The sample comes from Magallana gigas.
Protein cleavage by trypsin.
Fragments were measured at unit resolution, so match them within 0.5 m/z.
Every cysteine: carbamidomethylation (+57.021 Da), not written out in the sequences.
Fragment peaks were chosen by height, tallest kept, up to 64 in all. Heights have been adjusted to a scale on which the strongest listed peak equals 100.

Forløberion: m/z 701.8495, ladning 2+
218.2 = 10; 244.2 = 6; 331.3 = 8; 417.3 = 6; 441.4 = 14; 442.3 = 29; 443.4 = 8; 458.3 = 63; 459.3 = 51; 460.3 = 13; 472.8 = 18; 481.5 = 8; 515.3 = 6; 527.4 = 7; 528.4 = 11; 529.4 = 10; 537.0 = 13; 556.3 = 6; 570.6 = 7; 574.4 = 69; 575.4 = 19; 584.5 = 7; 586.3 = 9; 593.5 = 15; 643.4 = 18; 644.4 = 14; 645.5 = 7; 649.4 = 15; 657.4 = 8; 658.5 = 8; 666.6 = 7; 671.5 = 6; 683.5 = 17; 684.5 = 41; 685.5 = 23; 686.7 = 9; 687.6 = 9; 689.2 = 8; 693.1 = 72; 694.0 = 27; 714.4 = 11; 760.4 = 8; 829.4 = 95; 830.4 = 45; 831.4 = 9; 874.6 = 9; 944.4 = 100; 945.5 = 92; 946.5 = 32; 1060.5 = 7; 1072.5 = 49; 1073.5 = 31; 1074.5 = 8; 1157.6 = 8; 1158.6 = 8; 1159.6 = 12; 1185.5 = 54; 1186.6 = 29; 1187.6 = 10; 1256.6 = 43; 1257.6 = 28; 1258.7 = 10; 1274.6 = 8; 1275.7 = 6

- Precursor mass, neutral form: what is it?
  It comes to 1401.684 Da, via (m/z − 1.00728) × 2.

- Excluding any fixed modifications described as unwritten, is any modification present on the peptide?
  The answer is no.

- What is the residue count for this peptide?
  Residue count: 13.

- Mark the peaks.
  218.2 [y2]; 244.2 [b2]; 331.3 [y3]; 441.4 [y4-H2O or b4-NH3]; 442.3 [y4-NH3]; 443.4 [y4-NH3 isotope]; 458.3 [b4]; 459.3 [y4]; 460.3 [y4 isotope]; 472.8 [b9 2+]; 537.0 [b10 2+]; 556.3 [y5-H2O]; 574.4 [y5]; 575.4 [y5 isotope]; 593.5 [b11 2+]; 643.4 [b6]; 649.4 [y12-H2O 2+]; 658.5 [y12 2+]; 689.2 [y6]; 693.1 [precursor-H2O 2+]; 714.4 [b7]; 760.4 [y7]; 829.4 [b8]; 830.4 [b8 isotope]; 874.6 [y8]; 944.4 [b9]; 945.5 [y9]; 946.5 [y9 isotope]; 1060.5 [y10]; 1072.5 [b10]; 1073.5 [b10 isotope]; 1157.6 [a11]; 1159.6 [y11]; 1185.5 [b11]; 1186.6 [b11 isotope]; 1256.6 [b12]; 1257.6 [b12 isotope]

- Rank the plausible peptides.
  * SRVDANADDQIAK | 0.99

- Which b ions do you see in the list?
  b2, b4, b6, b7, b8, b9, b10, b11 and b12.

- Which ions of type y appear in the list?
  y2, y3, y4, y5, y6, y7, y8, y9, y10, y11 and y12.

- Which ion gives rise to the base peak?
  Peak at m/z 944.4, assigned b9: the first 9 residues (SRVDANADD), charge 1+.

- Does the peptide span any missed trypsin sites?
  Yes: after R2 (1 in all).